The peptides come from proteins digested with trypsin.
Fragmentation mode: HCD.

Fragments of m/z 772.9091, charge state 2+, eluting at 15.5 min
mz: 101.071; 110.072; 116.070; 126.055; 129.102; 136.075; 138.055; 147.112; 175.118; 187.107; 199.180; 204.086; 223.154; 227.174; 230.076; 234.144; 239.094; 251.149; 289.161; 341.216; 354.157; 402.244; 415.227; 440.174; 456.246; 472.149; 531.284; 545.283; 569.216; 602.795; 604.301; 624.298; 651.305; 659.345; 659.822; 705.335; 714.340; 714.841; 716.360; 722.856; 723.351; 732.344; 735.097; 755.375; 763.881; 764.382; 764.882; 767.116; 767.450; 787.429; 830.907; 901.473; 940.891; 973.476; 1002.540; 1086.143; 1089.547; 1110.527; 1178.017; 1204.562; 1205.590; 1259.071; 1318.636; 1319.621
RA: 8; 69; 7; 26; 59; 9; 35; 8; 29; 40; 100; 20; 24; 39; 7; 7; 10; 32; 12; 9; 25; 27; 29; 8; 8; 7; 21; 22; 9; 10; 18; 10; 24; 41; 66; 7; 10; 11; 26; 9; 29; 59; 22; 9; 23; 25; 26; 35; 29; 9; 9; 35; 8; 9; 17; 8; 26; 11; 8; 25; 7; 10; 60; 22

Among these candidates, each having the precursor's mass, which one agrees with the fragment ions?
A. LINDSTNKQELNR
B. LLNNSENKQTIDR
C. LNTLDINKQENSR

Option A: LINDSTNKQELNR.

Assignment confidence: high, 90%
Explained peaks:
immonium Q: 101.071
y1: 175.118
a2: 199.180
b2: 227.174
int. ND: 230.076
y2: 289.161
b3: 341.216
y3: 402.244
b4: 456.246
y4: 531.284
y9^2: 545.283
y10^2: 602.795
y11-NH3^2: 651.305
y5: 659.345
y11^2: 659.822
y12^2: 716.360
precursor-NH3^2: 764.382
precursor-NH3^2 isotope: 764.882
y6: 787.429
y7: 901.473
y8: 1002.540
y9: 1089.547
y11: 1318.636